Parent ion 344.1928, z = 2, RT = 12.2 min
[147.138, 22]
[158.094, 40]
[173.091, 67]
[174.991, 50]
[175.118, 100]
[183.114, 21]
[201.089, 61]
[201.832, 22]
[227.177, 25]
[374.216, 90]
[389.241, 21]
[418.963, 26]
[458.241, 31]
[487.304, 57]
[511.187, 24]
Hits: {"AEIAAGR": 0.40, "AELAAGR": 0.40}
Precursor neutral mass: 686.371 Da
Matched peaks, taking the likeliest candidate: y1 = 175.118; y4 = 374.216; a2 = 173.091; b2 = 201.089; y5 = 487.304; y1-NH3 = 158.094

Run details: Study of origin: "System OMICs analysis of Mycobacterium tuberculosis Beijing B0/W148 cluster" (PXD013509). Sample source (organism): Mycobacterium tuberculosis. Experimental condition: material: cells; medium: Middlebrook 7H9 with OADC; extract: whole-cell lysate, in-gel trypsin digest. Protease used: trypsin. Tandem mass spectra were obtained on Q Exactive.